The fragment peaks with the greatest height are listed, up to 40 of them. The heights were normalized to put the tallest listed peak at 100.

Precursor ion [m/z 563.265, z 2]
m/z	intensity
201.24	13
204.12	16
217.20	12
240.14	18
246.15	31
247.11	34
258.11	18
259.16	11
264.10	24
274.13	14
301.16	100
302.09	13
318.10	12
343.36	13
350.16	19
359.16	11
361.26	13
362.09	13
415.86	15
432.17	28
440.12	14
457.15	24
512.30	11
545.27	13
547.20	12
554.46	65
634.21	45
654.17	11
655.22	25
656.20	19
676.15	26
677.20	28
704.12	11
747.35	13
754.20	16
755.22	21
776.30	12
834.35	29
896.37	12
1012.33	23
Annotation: y3 = 301.16; parent-H2O(2+) = 554.46; y6 = 634.21; y8 = 834.35; y4 = 432.17; b6-NH3 = 677.20; a2 = 264.10; y2 = 204.12; b2-H2O or y5(2+) = 274.13; b3-NH3 = 362.09; y7 = 747.35; y5 = 547.20
Match: QYSLSDMPGK
Estimated confidence: 99%
Also possible: none found
Theoretical neutral mass: 1124.5172 Da | Matched intensity: 45% | Cleavages seen: 7 of 9 | Organism: Bacillus subtilis | Order not shown by the fragments: Q1-Y2, G9-K10

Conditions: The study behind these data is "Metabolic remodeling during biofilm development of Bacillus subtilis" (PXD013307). The sample originates from Bacillus subtilis subsp. subtilis NCIB 3610 = ATCC 6051 = DSM 10. Experimental condition: strain: NCIB 3610; material: pellicle biofilm cells; time: 32 h. The peptides come from proteins digested with trypsin. Peptides were fragmented with HCD. Fragment tolerance: 0.5 m/z.